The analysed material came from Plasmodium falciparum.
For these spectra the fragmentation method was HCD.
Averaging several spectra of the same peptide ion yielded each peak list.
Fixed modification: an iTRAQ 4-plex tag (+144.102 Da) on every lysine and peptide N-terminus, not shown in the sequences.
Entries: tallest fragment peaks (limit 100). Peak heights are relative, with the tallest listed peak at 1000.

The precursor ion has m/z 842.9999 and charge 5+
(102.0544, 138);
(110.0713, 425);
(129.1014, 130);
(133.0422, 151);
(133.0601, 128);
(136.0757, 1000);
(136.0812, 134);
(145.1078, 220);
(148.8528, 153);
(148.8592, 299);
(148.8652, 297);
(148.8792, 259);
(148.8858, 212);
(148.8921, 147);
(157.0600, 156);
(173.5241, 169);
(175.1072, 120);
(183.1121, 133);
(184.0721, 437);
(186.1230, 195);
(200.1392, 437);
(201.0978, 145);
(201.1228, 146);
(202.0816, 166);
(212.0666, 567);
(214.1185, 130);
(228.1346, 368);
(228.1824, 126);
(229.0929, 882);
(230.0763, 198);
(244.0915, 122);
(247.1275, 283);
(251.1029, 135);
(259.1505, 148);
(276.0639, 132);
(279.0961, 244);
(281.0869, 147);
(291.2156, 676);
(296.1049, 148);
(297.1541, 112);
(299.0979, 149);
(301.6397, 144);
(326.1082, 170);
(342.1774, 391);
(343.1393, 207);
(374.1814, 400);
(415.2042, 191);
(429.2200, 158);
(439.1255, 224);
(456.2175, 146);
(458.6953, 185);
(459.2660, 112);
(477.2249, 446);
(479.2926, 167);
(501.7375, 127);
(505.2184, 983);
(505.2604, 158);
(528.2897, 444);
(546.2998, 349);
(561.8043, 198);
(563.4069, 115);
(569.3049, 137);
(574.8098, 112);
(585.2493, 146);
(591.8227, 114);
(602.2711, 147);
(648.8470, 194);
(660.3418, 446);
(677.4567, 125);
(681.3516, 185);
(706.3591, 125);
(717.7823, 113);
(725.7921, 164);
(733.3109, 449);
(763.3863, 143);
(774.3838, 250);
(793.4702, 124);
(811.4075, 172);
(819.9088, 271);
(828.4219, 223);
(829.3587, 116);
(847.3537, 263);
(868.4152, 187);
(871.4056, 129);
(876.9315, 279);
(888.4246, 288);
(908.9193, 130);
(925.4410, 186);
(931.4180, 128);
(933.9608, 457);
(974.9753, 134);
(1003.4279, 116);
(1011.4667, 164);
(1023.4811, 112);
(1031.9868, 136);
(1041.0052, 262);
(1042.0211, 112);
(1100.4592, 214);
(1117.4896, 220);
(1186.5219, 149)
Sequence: DNMPMNSSSNNNININNINVNNNNNNNYNNNKK (0.90)
Modified residues: only the fixed ones
Calculated mass: 4209.9630 Da
Explained intensity: 34%
Bonds covered: 13 of 32
Residues the ladder does not order: D1-N2, S7-V20, N27-N30
Annotation:
imm(Y) 136.0757
cleaved tag 145.1078
y1 291.2156
NNI internal 342.1774
NMP internal 343.1393
b2 374.1814
NNNI internal 456.2175
a3 477.2249
b3 505.2184
y2 563.4069
b4-17 585.2493
y7^2 591.8227
b4 602.2711
y8^2 648.8470
y3 677.4567
b5 733.3109
y11-17^2 811.4075
y11^2 819.9088
b6 847.3537
y12-17^2 868.4152
y12^2 876.9315
y13-17^2 925.4410
y13^2 933.9608
y14-17^2 974.9753
y15-17^2 1031.9868